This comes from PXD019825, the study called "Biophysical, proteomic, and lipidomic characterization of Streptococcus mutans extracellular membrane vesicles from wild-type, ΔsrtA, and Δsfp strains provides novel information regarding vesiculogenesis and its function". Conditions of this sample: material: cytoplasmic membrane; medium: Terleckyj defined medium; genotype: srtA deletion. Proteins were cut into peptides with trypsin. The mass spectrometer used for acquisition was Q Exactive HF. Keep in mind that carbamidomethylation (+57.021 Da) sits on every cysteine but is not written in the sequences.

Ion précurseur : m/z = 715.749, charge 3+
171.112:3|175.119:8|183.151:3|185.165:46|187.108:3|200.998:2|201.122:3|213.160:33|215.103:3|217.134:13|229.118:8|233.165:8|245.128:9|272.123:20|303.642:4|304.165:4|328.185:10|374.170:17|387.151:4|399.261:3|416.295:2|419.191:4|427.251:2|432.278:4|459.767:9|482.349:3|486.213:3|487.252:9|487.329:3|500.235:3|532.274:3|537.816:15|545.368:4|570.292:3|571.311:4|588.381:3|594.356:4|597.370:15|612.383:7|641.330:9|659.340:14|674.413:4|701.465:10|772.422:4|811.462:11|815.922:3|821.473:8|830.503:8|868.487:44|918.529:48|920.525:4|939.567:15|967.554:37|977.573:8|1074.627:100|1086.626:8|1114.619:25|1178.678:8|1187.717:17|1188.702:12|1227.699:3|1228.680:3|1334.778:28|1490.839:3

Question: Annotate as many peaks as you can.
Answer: y1 = 175.119, y3 = 416.295, y4 = 487.329, y5 = 588.381, y6 = 701.465, y7 = 830.503, y8 = 977.573, y9 = 1074.627, y9^2 = 537.816, y10 = 1187.717, y10^2 = 594.356, y11 = 1334.778, b2 = 213.160, b8 = 811.462, a2 = 185.165, internal DV-CO = 187.108, internal LD-CO = 201.122, internal DV = 215.103, internal PF-CO = 217.134, internal LD = 229.118, internal PF = 245.128, internal VDG = 272.123, internal GVF = 304.165, internal VLD = 328.185, internal PFE = 374.170, internal DVDG = 387.151, internal LTAI = 399.261, internal DGVF = 419.191, internal VLDV = 427.251, internal LPFE = 487.252, internal PFELTA = 659.340

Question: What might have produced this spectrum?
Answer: IVLDVDGVFLPFELTAIKR
Est. probability: 99%

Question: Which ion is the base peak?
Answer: The signal at m/z 1074.627 is annotated y9: the last 9 residues (PFELTAIKR), charge 1+.

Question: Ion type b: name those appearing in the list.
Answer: b2 and b8.

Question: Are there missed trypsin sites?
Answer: Total missed: 1 (after K18).

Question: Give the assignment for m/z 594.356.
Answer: The peak at m/z 594.356 comes from y10^2, that is, the last 10 residues (LPFELTAIKR), charge 2+.